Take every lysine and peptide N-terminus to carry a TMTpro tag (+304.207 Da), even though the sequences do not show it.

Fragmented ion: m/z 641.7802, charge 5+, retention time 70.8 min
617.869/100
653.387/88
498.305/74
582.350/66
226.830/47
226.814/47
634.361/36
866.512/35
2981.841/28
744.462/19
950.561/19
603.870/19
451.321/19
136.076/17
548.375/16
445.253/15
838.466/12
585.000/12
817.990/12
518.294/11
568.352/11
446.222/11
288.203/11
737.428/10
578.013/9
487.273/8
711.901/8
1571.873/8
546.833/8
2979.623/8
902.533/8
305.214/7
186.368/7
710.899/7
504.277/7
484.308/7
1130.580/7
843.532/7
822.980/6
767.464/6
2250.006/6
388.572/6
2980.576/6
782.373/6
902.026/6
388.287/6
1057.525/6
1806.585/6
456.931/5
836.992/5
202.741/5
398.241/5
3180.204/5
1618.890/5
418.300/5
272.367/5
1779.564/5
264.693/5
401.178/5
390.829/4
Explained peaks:
y2+	288.20
y4+	518.29
y6+	744.46
y7+	843.53
y10++	767.46
y11++	817.99
y12++	866.51
y12+++	578.01
y13++	902.03
y14++	950.56
b3++	498.31
b4++	546.83
b5++	582.35
b6++	617.87
b7++	653.39
b9++	737.43
whole tag	305.21
y13++ M+1	902.53
ID: KEEPAAAPAPTKEEVLLTEIR
ID confidence: 99%
Lower-ranked matches: none
Elemental formula: C125[13C]21H245N29[15N]6O43; Explained intensity: 52%; Backbone bonds with an ion: 13 of 20; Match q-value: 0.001; Neutral mass: 3203.865 Da

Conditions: The proteins were cleaved with trypsin. Run on Orbitrap Fusion Lumos.